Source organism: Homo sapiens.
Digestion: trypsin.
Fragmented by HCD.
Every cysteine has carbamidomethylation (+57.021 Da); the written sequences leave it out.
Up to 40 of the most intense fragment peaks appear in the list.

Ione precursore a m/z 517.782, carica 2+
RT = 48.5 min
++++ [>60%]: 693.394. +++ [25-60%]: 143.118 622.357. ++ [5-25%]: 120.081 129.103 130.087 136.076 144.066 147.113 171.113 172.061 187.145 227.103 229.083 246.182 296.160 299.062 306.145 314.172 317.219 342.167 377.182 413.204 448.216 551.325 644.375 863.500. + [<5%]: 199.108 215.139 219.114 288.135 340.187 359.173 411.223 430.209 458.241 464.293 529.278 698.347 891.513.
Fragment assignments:
- immonium F, 120.081
- y1-H2O, 129.103
- y1-NH3, 130.087
- GI-CO internal, 143.118
- a1, 144.066
- y1, 147.113
- GI internal, 171.113
- b1, 172.061
- FA internal, 219.114
- b2, 229.083
- y2, 246.182
- ASF-H2O internal, 288.135
- ASF internal, 306.145
- a3, 314.172
- y3, 317.219
- b3, 342.167
- AASF internal, 377.182
- b4, 413.204
- y4, 464.293
- y5, 551.325
- y6, 622.357
- y7, 693.394
- y9, 863.500
Top hit: [Acetyl]-EGIAASFAVK
Probability correct: 0.99
Elemental formula: C47H75N11O15
Neutral mass: 1033.549 Da